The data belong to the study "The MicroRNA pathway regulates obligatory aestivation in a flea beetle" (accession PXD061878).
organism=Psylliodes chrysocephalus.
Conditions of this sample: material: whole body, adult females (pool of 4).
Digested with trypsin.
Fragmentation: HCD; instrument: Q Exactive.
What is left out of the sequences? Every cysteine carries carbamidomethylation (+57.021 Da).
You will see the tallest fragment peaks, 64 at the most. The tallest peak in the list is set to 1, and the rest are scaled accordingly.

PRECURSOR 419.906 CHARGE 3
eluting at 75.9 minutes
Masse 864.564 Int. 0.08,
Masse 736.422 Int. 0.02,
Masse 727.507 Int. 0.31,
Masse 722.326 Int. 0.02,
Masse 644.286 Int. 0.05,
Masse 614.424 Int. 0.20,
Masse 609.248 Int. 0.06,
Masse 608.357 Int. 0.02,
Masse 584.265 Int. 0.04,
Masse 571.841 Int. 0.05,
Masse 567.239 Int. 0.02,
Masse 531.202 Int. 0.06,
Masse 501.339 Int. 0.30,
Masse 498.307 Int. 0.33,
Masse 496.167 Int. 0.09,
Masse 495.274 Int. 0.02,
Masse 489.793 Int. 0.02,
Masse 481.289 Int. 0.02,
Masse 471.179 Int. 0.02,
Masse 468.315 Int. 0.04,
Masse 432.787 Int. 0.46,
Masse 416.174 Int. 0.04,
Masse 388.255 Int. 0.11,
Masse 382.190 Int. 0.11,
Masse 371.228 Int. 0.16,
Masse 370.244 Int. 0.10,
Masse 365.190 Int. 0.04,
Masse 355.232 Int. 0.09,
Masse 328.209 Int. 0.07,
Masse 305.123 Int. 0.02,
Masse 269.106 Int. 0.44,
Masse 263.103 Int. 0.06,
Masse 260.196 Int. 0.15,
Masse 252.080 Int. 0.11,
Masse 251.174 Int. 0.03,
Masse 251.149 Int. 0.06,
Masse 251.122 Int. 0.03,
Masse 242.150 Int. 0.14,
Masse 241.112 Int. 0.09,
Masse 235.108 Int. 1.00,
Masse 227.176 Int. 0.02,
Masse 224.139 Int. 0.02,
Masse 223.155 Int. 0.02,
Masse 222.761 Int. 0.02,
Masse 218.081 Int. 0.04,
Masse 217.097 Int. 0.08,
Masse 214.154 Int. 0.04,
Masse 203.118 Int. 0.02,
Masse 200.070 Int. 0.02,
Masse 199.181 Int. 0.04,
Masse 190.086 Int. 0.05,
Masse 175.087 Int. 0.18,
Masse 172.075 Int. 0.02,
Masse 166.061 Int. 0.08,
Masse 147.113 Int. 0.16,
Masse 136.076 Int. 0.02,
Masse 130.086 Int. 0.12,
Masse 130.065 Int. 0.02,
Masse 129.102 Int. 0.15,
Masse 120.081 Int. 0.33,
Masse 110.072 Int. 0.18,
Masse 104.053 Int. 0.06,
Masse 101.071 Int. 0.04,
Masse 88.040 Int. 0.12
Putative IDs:
* DFMHLLLQLK, probability 0.60
* DFMHLLIQLK, probability 0.30
* DFMHLLIQIK, probability 0.10
Fragment assignments (first sequence): 235.108 [a2] | 432.787 [y7^2+] | 269.106 [int. MH] | 120.081 [F immonium] | 498.307 [y8^2+] | 727.507 [y6] | 501.339 [y4] | 614.424 [y5] | 110.072 [H immonium] | 371.228 [y3-NH3] | 147.113 [y1] | 260.196 [y2] | 129.102 [y1-H2O] | 242.150 [int. LQ] | 88.040 [a1] | 130.086 [y1-NH3] | 382.190 [int. MHL] | 388.255 [y3] | 370.244 [y3-H2O] | 241.112 [int. MH-CO] | 355.232 [int. LLQ] | 864.564 [y7] | 263.103 [b2] | 104.053 [M immonium] | 531.202 [b4] | 251.149 [int. HL] | 571.841 [y9^2+] | 644.286 [b5] | 416.174 [int. FMH] | 101.071 [Q immonium] | 468.315 [int. LLLQ] | 199.181 [int. LL-CO] | 214.154 [int. LQ-CO] | 251.174 [y4^2+] | 223.155 [int. HL-CO] | 495.274 [int. MHLL] | 227.176 [int. LL] | 489.793 [y8-NH3^2+]